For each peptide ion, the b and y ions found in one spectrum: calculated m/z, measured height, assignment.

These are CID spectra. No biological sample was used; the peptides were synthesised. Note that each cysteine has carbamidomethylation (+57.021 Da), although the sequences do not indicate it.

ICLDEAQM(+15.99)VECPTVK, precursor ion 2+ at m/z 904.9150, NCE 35
274.122 8 b(2)
347.229 4 y(3)
387.206 8 b(3)
444.282 76 y(4)
502.233 15 b(4)
589.781 10 y(10)^2+
604.312 100 y(5)
631.276 12 b(5)
702.313 19 b(6)
733.355 84 y(6)
768.358 24 y(13)^2+
830.371 26 b(7)
832.423 61 y(7)
848.373 17 y(14)^2+
977.407 23 b(8)
979.459 57 y(8)
1076.475 40 b(9)
1107.517 57 y(9)
1178.554 49 y(10)
1205.518 57 b(10)
1307.597 25 y(11)
1365.548 62 b(11)
1422.624 34 y(12)
1462.601 1 b(12)
1535.708 27 y(13)
1563.649 5 b(13)
1662.717 21 b(14)

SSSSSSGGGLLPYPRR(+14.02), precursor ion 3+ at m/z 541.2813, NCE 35
175.071 10 b(2)
189.135 2 y(1)
262.103 3 b(3)
303.180 4 y(4)^2+
349.135 5 b(4)
351.706 6 y(5)^2+
408.248 9 y(6)^2+
436.167 5 b(5)
442.288 4 y(3)
464.790 15 y(7)^2+
493.301 9 y(8)^2+
521.811 25 y(9)^2+
523.199 69 b(6)
550.322 53 y(10)^2+
580.221 3 b(7)
593.838 77 y(11)^2+
605.352 1 y(4)
637.242 58 b(8)
680.870 75 y(13)^2+
694.264 3 b(9)
702.405 7 y(5)
717.355 3 b(15)^2+
724.386 100 y(14)^2+
767.902 6 y(15)^2+
807.348 2 b(10)
920.432 1 b(11)

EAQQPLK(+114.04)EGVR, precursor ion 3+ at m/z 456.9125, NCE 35
175.119 9 y(1)
201.087 2 b(2)
230.629 1 y(4)^2+
274.187 7 y(2)
329.146 2 b(3)
331.209 71 y(3)
351.698 100 y(5)^2+
408.240 16 y(6)^2+
460.251 24 y(4)
519.764 1 b(8)^2+
520.796 44 y(8)^2+
554.257 2 b(5)
584.825 12 y(9)^2+
620.344 1 y(10)^2+
667.341 5 b(6)
702.389 34 y(5)
815.473 8 y(6)

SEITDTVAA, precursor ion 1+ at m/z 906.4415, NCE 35
431.214 1 b(4)
546.241 7 b(5)
577.283 2 y(6)
647.288 11 b(6)
690.367 3 y(7)
746.357 100 b(7)
817.394 61 b(8)

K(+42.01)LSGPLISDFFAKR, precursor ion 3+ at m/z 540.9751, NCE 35
284.197 7 b(2)
334.698 3 y(5)^2+
371.229 2 b(3)
374.251 1 y(3)
435.727 2 y(7)^2+
521.319 1 y(4)
597.338 4 y(10)^2+
625.848 8 y(11)^2+
638.387 2 b(6)
668.388 3 y(5)
669.364 100 y(12)^2+
725.906 7 y(13)^2+
783.415 1 y(6)
870.447 4 y(7)
953.530 1 b(9)

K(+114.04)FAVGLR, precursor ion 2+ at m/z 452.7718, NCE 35
175.119 7 y(1)
288.203 3 y(2)
345.224 46 y(3)
390.214 26 b(2)
444.293 43 y(4)
461.251 16 b(3)
515.330 100 y(5)
560.319 19 b(4)
617.341 1 b(5)
662.398 18 y(6)
730.425 6 b(6)

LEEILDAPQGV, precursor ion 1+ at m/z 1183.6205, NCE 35
372.177 5 b(3)
400.219 58 y(4)
471.256 26 y(5)
485.261 3 b(4)
586.283 11 y(6)
598.345 3 b(5)
699.367 13 y(7)
713.372 5 b(6)
784.409 100 b(7)
812.451 6 y(8)
881.461 3 b(8)
941.494 5 y(9)
1009.520 16 b(9)
1066.542 21 b(10)

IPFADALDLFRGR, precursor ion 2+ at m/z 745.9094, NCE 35
232.140 2 y(2)
358.213 3 b(3)
382.214 1 y(6)^2+
388.242 2 y(3)
429.250 3 b(4)
474.275 52 y(8)^2+
531.788 6 y(9)^2+
535.310 4 y(4)
544.277 31 b(5)
567.307 6 y(10)^2+
615.314 12 b(6)
630.343 7 b(11)^2+
640.841 38 y(11)^2+
648.394 100 y(5)
658.854 7 b(12)^2+
689.367 57 y(12)^2+
728.398 23 b(7)
763.421 7 y(6)
843.425 63 b(8)
876.505 3 y(7)
947.542 43 y(8)
1062.569 3 y(9)
1133.606 4 y(10)
1259.678 6 b(11)
1280.675 2 y(11)
1316.700 4 b(12)

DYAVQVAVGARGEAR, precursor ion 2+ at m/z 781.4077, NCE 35
246.156 7 y(2)
279.098 2 b(2)
350.135 5 b(3)
432.220 2 y(4)
449.203 3 b(4)
557.310 2 y(11)^2+
577.262 2 b(5)
588.321 1 y(5)
606.844 2 y(12)^2+
642.363 3 y(13)^2+
658.833 1 b(13)^2+
659.358 4 y(6)
676.330 3 b(6)
694.352 2 b(14)^2+
716.380 4 y(7)
723.894 100 y(14)^2+
747.367 3 b(7)
815.448 4 y(8)
846.436 1 b(8)
886.485 2 y(9)
903.457 2 b(9)
985.554 3 y(10)
1113.612 2 y(11)
1130.595 3 b(11)
1316.659 24 b(13)
1387.696 4 b(14)

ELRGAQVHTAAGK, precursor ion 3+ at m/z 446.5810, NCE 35
147.113 7 y(1)
204.134 14 y(2)
275.171 21 y(3)
292.661 38 y(6)^2+
328.180 7 b(6)^2+
342.195 10 y(7)^2+
346.208 21 y(4)
377.714 3 b(7)^2+
399.235 3 b(3)
470.254 7 y(10)^2+
496.767 31 b(9)^2+
527.294 7 b(5)
532.286 28 b(10)^2+
548.305 3 y(11)^2+
567.804 28 b(11)^2+
584.315 45 y(6)
596.315 100 b(12)^2+
604.847 34 y(12)^2+
655.352 31 b(6)
683.383 10 y(7)
754.421 48 b(7)

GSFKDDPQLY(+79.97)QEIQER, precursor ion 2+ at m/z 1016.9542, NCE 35
420.224 1 b(4)
432.220 6 y(3)
535.251 5 b(5)
545.304 4 y(4)
650.278 45 b(6)
674.347 4 y(5)
692.319 2 y(10)^2+
802.405 6 y(6)
871.393 7 y(13)^2+
875.389 3 b(8)
944.927 10 y(14)^2+
988.473 7 b(9)
1045.435 11 y(7)
1158.519 9 y(8)
1231.503 3 b(10)
1286.578 3 y(9)
1359.562 2 b(11)
1383.630 100 y(10)
1488.604 3 b(12)
1498.657 11 y(11)
1601.688 4 b(13)
1613.684 8 y(12)
1729.747 1 b(14)
1858.790 2 b(15)

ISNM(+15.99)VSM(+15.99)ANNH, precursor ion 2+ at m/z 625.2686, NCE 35
270.120 3 y(2)
315.166 4 b(3)
384.163 10 y(3)
455.200 23 y(4)
462.202 15 b(4)
468.189 3 y(8)^2+
525.211 47 y(9)^2+
561.270 40 b(5)
568.727 37 y(10)^2+
602.235 27 y(5)
648.302 4 b(6)
689.267 100 y(6)
788.336 42 y(7)
795.338 5 b(7)
866.375 5 b(8)
935.371 11 y(8)
980.418 3 b(9)
1049.414 4 y(9)
1094.460 4 b(10)
1136.446 3 y(10)

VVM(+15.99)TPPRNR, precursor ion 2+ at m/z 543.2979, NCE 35
175.119 27 y(1)
199.144 25 b(2)
271.662 10 y(4)^2+
289.162 14 y(2)
320.188 100 y(5)^2+
346.180 27 b(3)
370.712 36 y(6)^2+
399.221 5 b(7)^2+
444.229 66 y(7)^2+
445.263 7 y(3)
447.227 20 b(4)
493.764 36 y(8)^2+
544.280 2 b(5)
639.369 78 y(5)
740.416 17 y(6)
797.434 5 b(7)
887.452 5 y(7)
911.477 41 b(8)